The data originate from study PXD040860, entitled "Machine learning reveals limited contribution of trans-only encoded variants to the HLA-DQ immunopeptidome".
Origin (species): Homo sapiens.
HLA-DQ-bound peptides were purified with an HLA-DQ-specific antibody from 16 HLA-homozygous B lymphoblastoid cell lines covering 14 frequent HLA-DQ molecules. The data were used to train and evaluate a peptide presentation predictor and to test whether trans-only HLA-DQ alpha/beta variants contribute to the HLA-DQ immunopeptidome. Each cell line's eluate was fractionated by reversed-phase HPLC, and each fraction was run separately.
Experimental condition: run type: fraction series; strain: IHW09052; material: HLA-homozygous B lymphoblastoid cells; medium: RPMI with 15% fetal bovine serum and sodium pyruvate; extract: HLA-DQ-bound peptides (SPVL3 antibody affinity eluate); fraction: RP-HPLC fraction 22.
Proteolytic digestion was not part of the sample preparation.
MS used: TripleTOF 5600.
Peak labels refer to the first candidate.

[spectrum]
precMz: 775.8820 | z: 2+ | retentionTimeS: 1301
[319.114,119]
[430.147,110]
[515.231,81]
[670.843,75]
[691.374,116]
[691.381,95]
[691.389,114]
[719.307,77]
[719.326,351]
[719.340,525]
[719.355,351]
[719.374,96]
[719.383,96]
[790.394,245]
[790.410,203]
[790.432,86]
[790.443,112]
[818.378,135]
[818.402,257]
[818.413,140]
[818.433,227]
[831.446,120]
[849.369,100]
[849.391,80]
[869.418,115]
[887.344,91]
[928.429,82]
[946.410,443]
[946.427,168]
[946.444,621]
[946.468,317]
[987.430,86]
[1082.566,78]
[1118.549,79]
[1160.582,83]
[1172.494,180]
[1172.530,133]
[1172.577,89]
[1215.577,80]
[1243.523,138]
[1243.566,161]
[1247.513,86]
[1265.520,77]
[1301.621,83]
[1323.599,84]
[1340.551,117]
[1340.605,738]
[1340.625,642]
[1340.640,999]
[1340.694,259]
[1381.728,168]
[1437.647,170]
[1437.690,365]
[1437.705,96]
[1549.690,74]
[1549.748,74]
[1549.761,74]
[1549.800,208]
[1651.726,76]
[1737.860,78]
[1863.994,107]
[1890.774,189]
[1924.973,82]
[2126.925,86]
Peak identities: y8 at 869.418 | y11 +SSE at 1172.530 | y12 +A at 1243.566 | y13 +P at 1340.625 | y14 +P at 1437.690 | y14++ at 719.340 | y13-NH3 at 1323.599
Best candidate: LPPASSEARNSAFGF
Confidence: 90%
PTMs: none | Chemical formula: C69H103N19O22 | Calculated monoisotopic mass: 1549.7525 Da | Cleavages seen: 5 of 14 | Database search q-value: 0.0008 | Organism: Homo sapiens | Observed mass: 1549.749 Da